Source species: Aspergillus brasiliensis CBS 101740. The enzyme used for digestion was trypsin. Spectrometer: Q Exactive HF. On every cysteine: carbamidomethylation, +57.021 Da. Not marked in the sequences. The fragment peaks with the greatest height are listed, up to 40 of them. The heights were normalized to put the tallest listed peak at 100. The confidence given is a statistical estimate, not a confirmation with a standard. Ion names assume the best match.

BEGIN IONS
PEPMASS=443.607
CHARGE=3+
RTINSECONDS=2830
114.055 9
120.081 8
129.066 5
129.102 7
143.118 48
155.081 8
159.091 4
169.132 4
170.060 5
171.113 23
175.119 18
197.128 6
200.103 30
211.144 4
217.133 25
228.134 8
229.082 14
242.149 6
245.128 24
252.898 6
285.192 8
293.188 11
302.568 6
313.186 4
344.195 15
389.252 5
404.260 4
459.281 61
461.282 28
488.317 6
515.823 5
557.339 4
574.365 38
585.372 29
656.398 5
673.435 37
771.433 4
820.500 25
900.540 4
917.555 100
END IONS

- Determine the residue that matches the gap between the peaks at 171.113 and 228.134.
  The interval measures 57.021 and matches glycine (G), residue mass 57.021.

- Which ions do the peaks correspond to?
  120.081: imm. F, 129.066: int. AG, 143.118: a2, 171.113: b2, 175.119: y1, 200.103: int. AGA, 211.144: int. LP, 217.133: int. PF-CO, 228.134: b3, 242.149: int. GAL, 245.128: int. PF, 313.186: int. AGAL, 344.195: int. PFV, 404.260: y3, 459.281: y8^2, 461.282: y4, 515.823: y9^2, 557.339: y5-NH3, 574.365: y5, 673.435: y6, 820.500: y7, 917.555: y8

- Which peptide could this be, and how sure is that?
  VAGALPFVIGTKR
Estimated confidence: high
Runners-up: none close

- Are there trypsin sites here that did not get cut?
  1, after K12.

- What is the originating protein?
  Catalase (ASPBRDRAFT_130627, A0A1L9UD77), residues 584 to 596.